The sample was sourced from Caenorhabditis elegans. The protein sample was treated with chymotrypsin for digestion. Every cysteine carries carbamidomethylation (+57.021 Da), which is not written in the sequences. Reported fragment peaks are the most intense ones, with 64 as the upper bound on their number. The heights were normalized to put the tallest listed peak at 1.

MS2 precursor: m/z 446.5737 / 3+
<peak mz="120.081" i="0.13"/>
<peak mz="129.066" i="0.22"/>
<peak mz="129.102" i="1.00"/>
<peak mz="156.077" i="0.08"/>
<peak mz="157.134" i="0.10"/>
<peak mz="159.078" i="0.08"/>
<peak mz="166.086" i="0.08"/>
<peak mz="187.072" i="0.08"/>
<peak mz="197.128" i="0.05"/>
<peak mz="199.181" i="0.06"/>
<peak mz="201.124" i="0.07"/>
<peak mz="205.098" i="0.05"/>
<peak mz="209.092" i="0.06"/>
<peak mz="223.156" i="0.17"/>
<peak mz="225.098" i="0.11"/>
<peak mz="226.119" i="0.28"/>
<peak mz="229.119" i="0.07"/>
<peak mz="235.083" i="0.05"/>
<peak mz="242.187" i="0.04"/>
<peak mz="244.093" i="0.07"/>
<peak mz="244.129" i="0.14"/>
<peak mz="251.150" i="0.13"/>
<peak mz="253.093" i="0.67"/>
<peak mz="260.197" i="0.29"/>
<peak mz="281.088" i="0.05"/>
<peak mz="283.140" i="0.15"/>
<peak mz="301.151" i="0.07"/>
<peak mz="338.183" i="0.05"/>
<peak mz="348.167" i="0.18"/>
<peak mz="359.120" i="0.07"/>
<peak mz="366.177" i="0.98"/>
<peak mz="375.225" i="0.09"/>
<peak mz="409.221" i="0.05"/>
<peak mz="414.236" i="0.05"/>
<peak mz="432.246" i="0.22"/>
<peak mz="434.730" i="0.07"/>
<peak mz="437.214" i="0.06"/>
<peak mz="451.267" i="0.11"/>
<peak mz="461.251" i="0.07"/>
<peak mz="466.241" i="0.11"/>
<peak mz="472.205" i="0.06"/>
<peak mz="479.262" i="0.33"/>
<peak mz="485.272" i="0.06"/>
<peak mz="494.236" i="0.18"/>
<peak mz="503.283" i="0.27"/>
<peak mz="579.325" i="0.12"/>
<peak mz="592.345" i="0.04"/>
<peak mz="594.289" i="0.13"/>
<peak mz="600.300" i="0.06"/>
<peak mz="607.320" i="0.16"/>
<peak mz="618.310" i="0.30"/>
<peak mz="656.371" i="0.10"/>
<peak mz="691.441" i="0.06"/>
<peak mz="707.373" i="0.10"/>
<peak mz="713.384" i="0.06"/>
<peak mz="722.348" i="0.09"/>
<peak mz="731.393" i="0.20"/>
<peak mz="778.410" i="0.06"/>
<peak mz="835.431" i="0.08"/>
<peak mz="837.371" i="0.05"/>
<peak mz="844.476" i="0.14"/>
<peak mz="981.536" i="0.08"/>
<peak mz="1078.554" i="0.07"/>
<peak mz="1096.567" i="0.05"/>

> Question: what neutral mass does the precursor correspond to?
1336.699 Da, from (m/z − 1.00728) × 3.

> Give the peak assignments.
y2+ = 260.197, y3+ = 375.225, y4+ = 432.246, y5+ = 503.283, y6+ = 618.310, y7+ = 731.393, y8+ = 844.476, y9+ = 981.536, y10+ = 1096.567, b2+ = 129.066, b5+ = 494.236, b6+ = 607.320, b8+ = 835.431, y2-H2O+ = 242.187, y4-H2O+ = 414.236, y5-H2O+ = 485.272, y6-H2O+ = 600.300, y7-H2O+ = 713.384, y10-H2O+ = 1078.554, a5+ = 466.241, a6+ = 579.325, int. DAG = 244.093, int. GDK = 301.151, int. DAGD = 359.120, int. IDH = 366.177, int. AIDH = 437.214, int. IDHI = 479.262

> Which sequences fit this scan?
GAIDHILDAGDKL (99%)

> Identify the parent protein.
Prion-like (glutamine/asparagine-rich) domain bearing protein pqn-59 (pqn-59, O61708), residues 62 to 74; it is shared, with other genes numbering 1.